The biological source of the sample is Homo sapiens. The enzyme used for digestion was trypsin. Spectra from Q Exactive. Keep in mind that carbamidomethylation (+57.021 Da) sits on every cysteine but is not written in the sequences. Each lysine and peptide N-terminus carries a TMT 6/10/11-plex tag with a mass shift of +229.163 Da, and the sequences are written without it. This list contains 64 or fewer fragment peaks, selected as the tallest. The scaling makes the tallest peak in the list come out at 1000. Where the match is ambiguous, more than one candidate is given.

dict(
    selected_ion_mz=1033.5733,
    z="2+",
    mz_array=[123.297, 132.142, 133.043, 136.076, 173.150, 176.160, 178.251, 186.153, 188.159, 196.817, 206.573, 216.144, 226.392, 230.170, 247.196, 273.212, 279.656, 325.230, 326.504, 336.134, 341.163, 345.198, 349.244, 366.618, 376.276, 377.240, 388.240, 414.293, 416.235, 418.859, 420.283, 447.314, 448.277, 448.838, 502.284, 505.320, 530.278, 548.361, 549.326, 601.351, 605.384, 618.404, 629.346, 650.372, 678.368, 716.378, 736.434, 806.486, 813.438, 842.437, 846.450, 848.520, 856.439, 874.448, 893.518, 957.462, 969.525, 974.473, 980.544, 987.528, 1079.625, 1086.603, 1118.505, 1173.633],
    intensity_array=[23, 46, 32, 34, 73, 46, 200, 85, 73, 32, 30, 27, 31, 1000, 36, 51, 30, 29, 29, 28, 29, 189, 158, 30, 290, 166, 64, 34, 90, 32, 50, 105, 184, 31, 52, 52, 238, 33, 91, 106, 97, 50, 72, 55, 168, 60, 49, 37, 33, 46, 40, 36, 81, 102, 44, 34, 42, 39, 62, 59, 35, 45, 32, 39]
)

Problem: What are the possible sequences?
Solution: DANVSGTLVSSSTLEK (0.99)

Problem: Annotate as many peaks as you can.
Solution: [(376.276, "y1"), (505.320, "y2"), (618.404, "y3"), (806.486, "y5"), (893.518, "y6"), (980.544, "y7"), (1079.625, "y8"), (345.198, "b1"), (416.235, "b2"), (530.278, "b3"), (629.346, "b4"), (716.378, "b5"), (874.448, "b7"), (987.528, "b8"), (1086.603, "b9"), (1173.633, "b10"), (856.439, "b7-H2O"), (969.525, "b8-H2O"), (388.240, "a2"), (502.284, "a3"), (601.351, "a4"), (846.450, "a7"), (230.170, "tag ion")]

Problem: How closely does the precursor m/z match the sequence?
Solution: The deviation from the calculated m/z of 1033.5727 is +0.6 ppm.

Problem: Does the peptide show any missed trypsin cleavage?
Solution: Zero missed sites.